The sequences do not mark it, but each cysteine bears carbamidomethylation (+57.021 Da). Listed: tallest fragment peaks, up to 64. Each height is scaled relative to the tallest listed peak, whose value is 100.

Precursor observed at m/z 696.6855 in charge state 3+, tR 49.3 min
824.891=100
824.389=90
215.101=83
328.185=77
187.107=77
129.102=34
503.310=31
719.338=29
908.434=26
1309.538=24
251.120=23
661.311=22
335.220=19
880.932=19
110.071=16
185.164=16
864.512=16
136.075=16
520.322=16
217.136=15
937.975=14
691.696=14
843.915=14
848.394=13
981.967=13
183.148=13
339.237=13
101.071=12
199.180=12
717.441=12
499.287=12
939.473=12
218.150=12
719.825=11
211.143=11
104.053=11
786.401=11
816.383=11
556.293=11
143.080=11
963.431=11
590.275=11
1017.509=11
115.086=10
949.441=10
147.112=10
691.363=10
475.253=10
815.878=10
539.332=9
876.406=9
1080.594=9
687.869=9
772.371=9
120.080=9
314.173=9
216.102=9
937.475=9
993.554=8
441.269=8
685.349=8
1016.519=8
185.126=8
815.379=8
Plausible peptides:
1. DVLLPLKSGSDSSQADQEAK (prob. 99%)
Calculated mass: 2087.0382 Da; Precursor error: -1.7 ppm; Bonds covered: 11 of 19; Species: Homo sapiens; Stretches of unproven order: D1-V2, P5-K7, S8-D11, S13-Q14, Q17-E18
Marked peaks:
824.891=100 (y16 2+ 13C)
824.389=90 (y16 2+)
215.101=83 (b2)
328.185=77 (b3)
187.107=77 (a2)
129.102=34 (y1-H2O)
503.310=31 (?)
719.338=29 (?)
908.434=26 (?)
1309.538=24 (y13)
251.120=23 (?)
661.311=22 (y6)
335.220=19 (?)
880.932=19 (y17 2+)
110.071=16 (?)
185.164=16 (?)
864.512=16 (?)
136.075=16 (?)
520.322=16 (?)
217.136=15 (?)
937.975=14 (y18 2+ 13C)
691.696=14 (?)
843.915=14 (?)
848.394=13 (?)
981.967=13 (?)
183.148=13 (int LP-CO)
339.237=13 (int PLK)
101.071=12 (Imm-Q)
199.180=12 (?)
717.441=12 (?)
499.287=12 (?)
939.473=12 (?)
218.150=12 (y2)
719.825=11 (?)
211.143=11 (int LP)
104.053=11 (?)
786.401=11 (?)
816.383=11 (y16-NH3 2+ 13C)
556.293=11 (?)
143.080=11 (?)
963.431=11 (y9)
590.275=11 (y5)
1017.509=11 (?)
115.086=10 (?)
949.441=10 (?)
147.112=10 (y1)
691.363=10 (?)
475.253=10 (y4)
815.878=10 (y16-NH3 2+)
539.332=9 (?)
876.406=9 (y8)
1080.594=9 (?)
687.869=9 (?)
772.371=9 (?)
120.080=9 (?)
314.173=9 (?)
216.102=9 (?)
937.475=9 (y18 2+)
993.554=8 (b10-NH3)
441.269=8 (b4)
685.349=8 (?)
1016.519=8 (?)
185.126=8 (?)
815.379=8 (y16-H2O 2+)

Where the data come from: The sample originates from Homo sapiens. Sample details: extract: whole proteome; method: triplex SILAC (light/medium/heavy), basic reversed-phase fractionation, Q Exactive; silac mix: light lenalidomide 1 uM, medium lenalidomide 10 uM, heavy DMSO; fraction: 23. Proteins were proteolysed with trypsin. The data were collected using HCD fragmentation.